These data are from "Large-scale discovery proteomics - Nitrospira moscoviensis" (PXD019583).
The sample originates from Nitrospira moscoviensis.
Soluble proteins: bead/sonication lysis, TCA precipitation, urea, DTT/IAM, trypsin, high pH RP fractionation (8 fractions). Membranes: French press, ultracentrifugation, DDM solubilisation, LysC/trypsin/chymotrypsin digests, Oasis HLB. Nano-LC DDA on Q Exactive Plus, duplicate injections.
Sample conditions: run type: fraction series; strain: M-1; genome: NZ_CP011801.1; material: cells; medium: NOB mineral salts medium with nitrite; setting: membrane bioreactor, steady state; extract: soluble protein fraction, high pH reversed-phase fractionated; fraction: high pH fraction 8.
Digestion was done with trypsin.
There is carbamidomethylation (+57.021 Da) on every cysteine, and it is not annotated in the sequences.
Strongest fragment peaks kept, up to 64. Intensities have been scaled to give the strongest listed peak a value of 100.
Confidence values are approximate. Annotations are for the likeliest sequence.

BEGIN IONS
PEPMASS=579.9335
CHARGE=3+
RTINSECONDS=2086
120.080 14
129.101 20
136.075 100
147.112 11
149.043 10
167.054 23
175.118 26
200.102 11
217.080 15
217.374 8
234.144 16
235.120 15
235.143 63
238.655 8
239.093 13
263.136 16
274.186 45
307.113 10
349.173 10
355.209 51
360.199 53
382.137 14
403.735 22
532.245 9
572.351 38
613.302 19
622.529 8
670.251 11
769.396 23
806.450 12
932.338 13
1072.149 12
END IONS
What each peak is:
175.118  y1 +R
572.351  y5
355.209  y6++ +H
806.450  y7 +P
403.735  y7++
382.137  b3 +DEH
307.113  b6++ +GSS
670.251  b7 +G
932.338  b9 +FD
217.080  a2
120.080  imm. F
Shortlist:
* DEHGSSGFDPHGIVQR (highly likely)
PTMs: none
Theoretical neutral mass: 1736.7867 Da
Precursor mass error: -4.6 ppm
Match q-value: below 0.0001
Taxon: Nitrospira moscoviensis
Neutral mass: 1736.779 Da